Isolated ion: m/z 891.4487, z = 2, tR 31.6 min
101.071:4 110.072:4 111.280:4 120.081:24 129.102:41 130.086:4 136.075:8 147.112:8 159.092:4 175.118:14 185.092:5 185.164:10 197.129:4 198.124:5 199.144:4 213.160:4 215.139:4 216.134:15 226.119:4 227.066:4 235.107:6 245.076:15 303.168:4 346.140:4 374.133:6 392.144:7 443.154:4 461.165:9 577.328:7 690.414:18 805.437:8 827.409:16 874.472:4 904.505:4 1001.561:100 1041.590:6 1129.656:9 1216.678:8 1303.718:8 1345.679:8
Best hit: EDFSSSKPVDITSITR, probability 0.99
PTMs: none
Elemental formula: C76H124N20O29
Mass error: -0.8 ppm
Intensity explained: 66%
Bonds covered: 11 of 15
From protein: DUF6815 domain-containing protein (PCOR1329_LOCUS69909, A0ABN9WVI7)
Position in protein: 367-382
Precursor neutral mass: 1780.883 Da
Interpreted peaks:
y1	175.118
y5	577.328
y6	690.414
y7	805.437
y8	904.505
y9	1001.561
y10	1129.656
y11	1216.678
y12	1303.718
b2	245.076
b3	392.144
b2-H2O	227.066
b3-H2O	374.133
b4-H2O	461.165
PV internal	197.129
SK-H2O internal	198.124
IT internal	215.139
SK internal	216.134
FS internal	235.107
SSK internal	303.168
imm F	120.081

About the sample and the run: Species sampled: Prorocentrum donghaiense. Experimental condition: material: cells (field phytoplankton); setting: coastal sea, dinoflagellate bloom area; extract: tryptic peptides, high-pH reversed-phase fraction. The sample was digested using trypsin. MS2 spectra: HCD, acquired on Q Exactive HF.